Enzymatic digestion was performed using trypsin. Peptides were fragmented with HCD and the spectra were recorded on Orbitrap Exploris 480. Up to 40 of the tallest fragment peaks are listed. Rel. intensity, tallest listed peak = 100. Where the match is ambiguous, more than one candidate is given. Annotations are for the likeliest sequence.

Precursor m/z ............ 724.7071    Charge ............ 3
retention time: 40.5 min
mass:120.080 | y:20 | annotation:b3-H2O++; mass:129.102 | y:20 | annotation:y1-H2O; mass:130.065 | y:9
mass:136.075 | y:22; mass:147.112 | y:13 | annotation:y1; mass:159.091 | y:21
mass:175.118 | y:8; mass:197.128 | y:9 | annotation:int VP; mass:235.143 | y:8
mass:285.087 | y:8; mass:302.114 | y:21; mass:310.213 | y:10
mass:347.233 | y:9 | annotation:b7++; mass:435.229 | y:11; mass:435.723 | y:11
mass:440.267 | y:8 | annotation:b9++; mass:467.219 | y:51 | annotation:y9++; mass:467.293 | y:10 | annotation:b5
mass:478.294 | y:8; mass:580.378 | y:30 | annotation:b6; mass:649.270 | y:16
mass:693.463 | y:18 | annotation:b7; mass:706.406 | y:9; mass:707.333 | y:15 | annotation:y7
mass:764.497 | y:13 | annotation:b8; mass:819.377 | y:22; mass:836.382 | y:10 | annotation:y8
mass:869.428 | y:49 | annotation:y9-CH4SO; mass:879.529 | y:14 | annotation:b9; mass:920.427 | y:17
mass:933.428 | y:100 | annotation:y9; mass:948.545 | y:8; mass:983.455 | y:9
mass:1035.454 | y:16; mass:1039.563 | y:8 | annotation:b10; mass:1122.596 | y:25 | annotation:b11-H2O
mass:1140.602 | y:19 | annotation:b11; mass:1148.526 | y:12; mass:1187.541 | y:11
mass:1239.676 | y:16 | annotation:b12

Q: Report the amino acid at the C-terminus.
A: K, lysine.

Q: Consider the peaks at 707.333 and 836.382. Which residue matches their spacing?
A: With a residue mass of 129.043, glutamate (E) matches the gap of 129.049.

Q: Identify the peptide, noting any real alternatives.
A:
* KGAPIIIADC(+57.02)TVPEGDLAGM(+15.99)K (prob. 99%)